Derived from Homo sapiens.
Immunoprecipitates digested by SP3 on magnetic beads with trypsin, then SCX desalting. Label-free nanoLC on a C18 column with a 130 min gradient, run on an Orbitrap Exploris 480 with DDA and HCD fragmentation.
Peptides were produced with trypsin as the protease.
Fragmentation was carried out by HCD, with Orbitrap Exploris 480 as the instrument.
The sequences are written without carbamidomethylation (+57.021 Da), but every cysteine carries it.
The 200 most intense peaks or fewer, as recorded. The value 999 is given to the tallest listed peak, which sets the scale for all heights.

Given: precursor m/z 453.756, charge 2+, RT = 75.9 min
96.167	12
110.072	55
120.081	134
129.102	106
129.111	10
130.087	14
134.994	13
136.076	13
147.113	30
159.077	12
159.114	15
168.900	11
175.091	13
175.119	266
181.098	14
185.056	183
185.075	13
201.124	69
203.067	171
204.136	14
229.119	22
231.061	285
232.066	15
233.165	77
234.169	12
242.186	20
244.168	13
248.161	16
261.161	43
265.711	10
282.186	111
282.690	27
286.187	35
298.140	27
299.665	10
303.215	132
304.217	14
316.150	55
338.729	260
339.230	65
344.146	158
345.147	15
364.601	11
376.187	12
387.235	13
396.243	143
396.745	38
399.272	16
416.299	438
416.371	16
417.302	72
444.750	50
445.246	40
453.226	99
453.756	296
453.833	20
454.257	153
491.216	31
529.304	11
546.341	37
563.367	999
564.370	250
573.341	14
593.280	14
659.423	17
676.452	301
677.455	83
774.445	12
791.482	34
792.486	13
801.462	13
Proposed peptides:
1) DDLFLKR, near certain
Modifications: none | Protein match: Leucine-rich PPR motif-containing protein, mitochondrial (LRPPRC, P42704) | Location: 1352-1358 | Observed mass: 905.497 Da | Termini: one end was not made by the enzyme | Order not fixed by the main ion series: none
Peak identities: Imm-F (120.08); y1 (175.12); internal DL-28 (201.12); a2 (203.07); internal DL (229.12); b2 (231.06); b2 M+1 (232.07); internal LF-28 (233.17); internal LF-28 M+1 (234.17); internal LK (242.19); internal LF (261.16); y4^2 (282.19); y4^2 M+1 (282.69); y2-17 (286.19); y2 (303.22); y2 M+1 (304.22); a3 (316.15); y5^2 (338.73); y5^2 M+1 (339.23); b3 (344.15); b3 M+1 (345.15); internal DLF (376.19); y6-18^2 (387.24); y6^2 (396.24); y6^2 M+1 (396.75); y3-17 (399.27); y3 (416.30); y3 M+1 (417.30); parent-18^2 (444.75); parent-17^2 (445.25); parent^2 (453.76); parent^2 M+1 (454.26); b4 (491.22); y4-17 (546.34); y4 (563.37); y4 M+1 (564.37); y5-17 (659.42); y5 (676.45); y5 M+1 (677.46); y6-17 (774.45); y6 (791.48); y6 M+1 (792.49)